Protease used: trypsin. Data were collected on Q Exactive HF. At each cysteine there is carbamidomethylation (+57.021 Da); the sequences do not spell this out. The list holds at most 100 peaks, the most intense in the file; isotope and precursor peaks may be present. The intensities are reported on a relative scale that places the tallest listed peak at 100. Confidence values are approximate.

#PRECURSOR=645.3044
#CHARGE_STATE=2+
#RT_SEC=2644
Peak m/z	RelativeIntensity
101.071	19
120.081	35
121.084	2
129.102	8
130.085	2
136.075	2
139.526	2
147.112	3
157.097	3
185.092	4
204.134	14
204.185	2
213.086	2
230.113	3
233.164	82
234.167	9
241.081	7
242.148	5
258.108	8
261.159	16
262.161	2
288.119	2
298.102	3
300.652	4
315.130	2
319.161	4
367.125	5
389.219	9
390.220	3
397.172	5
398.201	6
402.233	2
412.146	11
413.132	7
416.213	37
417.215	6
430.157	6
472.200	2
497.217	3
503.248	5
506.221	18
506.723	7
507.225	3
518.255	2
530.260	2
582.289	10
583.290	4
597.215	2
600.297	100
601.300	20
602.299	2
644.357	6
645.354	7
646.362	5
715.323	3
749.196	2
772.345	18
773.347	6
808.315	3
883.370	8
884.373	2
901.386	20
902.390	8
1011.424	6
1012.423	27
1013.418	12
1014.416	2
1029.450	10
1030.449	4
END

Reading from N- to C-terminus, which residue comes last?
Lysine, symbol K.

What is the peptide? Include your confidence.
* FIQEGDPSPDGK, probability 99%

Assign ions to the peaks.
600.297 [y_6] | 233.164 [a_2] | 416.213 [y_4] | 120.081 [immonium F] | 1012.423 [y_10-NH3] | 901.386 [y_9] | 601.300 [y_6 isotope] | 101.071 [immonium Q] | 772.345 [y_8] | 506.221 [y_10-H2O++] | 261.159 [b_2] | 204.134 [y_2] | 1013.418 [y_10-NH3 isotope] | 1029.450 [y_10] | 582.289 [y_6-H2O] | 389.219 [b_3] | 234.167 [a_2 isotope] | 902.390 [y_9 isotope] | 258.108 [int(QE)] | 883.370 [y_9-H2O] | 129.102 [y_1-H2O] | 506.723 [y_10-H2O++ isotope] | 417.215 [y_4 isotope] | 430.157 [int(QEGD)] | 398.201 [y_4-H2O] | 773.347 [y_8 isotope] | 503.248 [y_5] | 242.148 [int(IQ)] | 397.172 [int(DPSP)] | 185.092 [int(PS)] | 1030.449 [y_10 isotope] | 319.161 [y_3] | 583.290 [y_6-H2O isotope] | 300.652 [y_6++] | 715.323 [y_7] | 147.112 [y_1] | 157.097 [int(PS-CO)] | 230.113 [int(QE-CO)] | 507.225 [y_10-H2O++ 2nd isotope] | 390.220 [b_3 isotope] | 602.299 [y_6 2nd isotope] | 518.255 [b_4] | 884.373 [y_9-H2O isotope] | 213.086 [int(DP)] | 1014.416 [y_10-NH3 2nd isotope] | 130.085 [y_1-NH3] | 121.084 [immonium F isotope] | 262.161 [b_2 isotope] | 315.130 [int(QEG)]

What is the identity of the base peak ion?
m/z 600.297 is labelled y_6, which refers to the last 6 residues (PSPDGK), charge 1+.